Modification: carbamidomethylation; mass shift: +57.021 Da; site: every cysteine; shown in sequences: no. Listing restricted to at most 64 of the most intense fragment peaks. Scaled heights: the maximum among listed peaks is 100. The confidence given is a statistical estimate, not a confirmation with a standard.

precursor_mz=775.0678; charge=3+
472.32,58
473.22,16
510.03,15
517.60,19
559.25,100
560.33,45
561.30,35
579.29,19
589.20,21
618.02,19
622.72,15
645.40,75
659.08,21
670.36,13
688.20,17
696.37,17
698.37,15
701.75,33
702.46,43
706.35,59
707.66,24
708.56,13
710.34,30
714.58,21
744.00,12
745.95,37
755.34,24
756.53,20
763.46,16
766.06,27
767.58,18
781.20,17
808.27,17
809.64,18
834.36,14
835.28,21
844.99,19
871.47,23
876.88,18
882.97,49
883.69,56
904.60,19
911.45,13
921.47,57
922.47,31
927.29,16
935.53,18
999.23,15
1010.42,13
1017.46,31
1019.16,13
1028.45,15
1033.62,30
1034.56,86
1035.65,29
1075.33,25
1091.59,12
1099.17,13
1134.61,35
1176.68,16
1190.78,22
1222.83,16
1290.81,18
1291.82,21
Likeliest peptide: VHHFLGLDVSAILSQM(+15.99)SPAER
Match confidence: 99%
Modifications: oxidation on M16 | Calculated monoisotopic mass: 2322.1791 Da | Precursor error: +1.1 ppm | Bond coverage: 9 of 20 | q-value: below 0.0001 | From protein: Protein translocase subunit SecA (secA, U1GM93) | Protein's organism: Cutibacterium granulosum | Order not fixed by the main ion series: V1-V9, S10-A11, P18-E20
Peak annotations:
472.32,58 y4
473.22,16 y4 isotope
510.03,15 b9++
517.60,19 unassigned
559.25,100 y5
560.33,45 y5 isotope
561.30,35 unassigned
579.29,19 unassigned
589.20,21 b11++ or b16+++
618.02,19 unassigned
622.72,15 unassigned
645.40,75 b12++
659.08,21 unassigned
670.36,13 unassigned
688.20,17 unassigned
696.37,17 unassigned
698.37,15 unassigned
701.75,33 b13++
702.46,43 unassigned
706.35,59 y6
707.66,24 unassigned
708.56,13 unassigned
710.34,30 unassigned
714.58,21 unassigned
744.00,12 unassigned
745.95,37 unassigned
755.34,24 unassigned
756.53,20 unassigned
763.46,16 unassigned
766.06,27 unassigned
767.58,18 unassigned
781.20,17 unassigned
808.27,17 unassigned
809.64,18 b15++
834.36,14 y7
835.28,21 unassigned
844.99,19 unassigned
871.47,23 unassigned
876.88,18 unassigned
882.97,49 b16++
883.69,56 unassigned
904.60,19 unassigned
911.45,13 unassigned
921.47,57 y8
922.47,31 y8 isotope
927.29,16 unassigned
935.53,18 unassigned
999.23,15 unassigned
1010.42,13 unassigned
1017.46,31 unassigned
1019.16,13 unassigned
1028.45,15 unassigned
1033.62,30 unassigned
1034.56,86 y9
1035.65,29 y9 isotope
1075.33,25 b20++
1091.59,12 unassigned
1099.17,13 unassigned
1134.61,35 unassigned
1176.68,16 b11
1190.78,22 unassigned
1222.83,16 unassigned
1290.81,18 unassigned
1291.82,21 unassigned

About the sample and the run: Sample species: Cutibacterium granulosum DSM 20700. Digestion was done with trypsin. Fragmentation was carried out by CID, with Orbitrap Fusion Lumos as the instrument. Low-resolution MS/MS; allow 0.5 m/z on fragment masses.